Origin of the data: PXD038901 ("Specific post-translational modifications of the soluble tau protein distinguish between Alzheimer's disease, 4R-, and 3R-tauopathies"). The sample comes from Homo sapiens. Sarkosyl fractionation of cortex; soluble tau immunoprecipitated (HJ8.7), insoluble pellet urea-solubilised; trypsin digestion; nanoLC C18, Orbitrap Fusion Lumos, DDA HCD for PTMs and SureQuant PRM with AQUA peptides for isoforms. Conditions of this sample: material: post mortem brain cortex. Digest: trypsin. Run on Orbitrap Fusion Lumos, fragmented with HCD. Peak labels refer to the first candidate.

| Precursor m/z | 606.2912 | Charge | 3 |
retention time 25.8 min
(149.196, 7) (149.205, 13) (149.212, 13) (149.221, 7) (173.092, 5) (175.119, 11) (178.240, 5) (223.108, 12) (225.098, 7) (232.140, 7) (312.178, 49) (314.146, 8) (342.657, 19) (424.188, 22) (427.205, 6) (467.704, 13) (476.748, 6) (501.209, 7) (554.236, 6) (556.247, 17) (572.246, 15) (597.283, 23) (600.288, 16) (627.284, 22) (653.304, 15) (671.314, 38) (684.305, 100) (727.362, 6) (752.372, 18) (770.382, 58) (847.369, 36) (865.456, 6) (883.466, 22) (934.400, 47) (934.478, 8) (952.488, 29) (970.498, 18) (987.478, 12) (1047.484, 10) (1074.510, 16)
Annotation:
mz,ion
173.092,a2+
175.119,y1+
312.178,y2+
314.146,y5++
342.657,y6++
424.188,y7++
427.205,y3+
467.704,y8++
476.748,b9-H2O++
501.209,b4+
554.236,b5-H2O+
556.247,y4+
572.246,b5+
600.288,precursor-H2O+++
627.284,y5+
653.304,b6-H2O+
671.314,b6+
684.305,y6+
727.362,y13++
752.372,b7-H2O+
770.382,b7+
847.369,y7+
865.456,b8-H2O+
883.466,b8+
934.400,y8+
952.488,b9-H2O+
970.498,b9+
1047.484,y9+
Proposed peptide: EAYHAVVLSYGAEDHR
How sure: near certain, 99%
Theoretical neutral mass: 1815.8540 Da; Precursor mass error: -1.2 ppm; From protein: NADPH:adrenodoxin oxidoreductase, mitochondrial (FDXR, P22570); Position in protein: 124-139; Precursor neutral mass: 1815.852 Da; Order not shown by the fragments: E1-Y3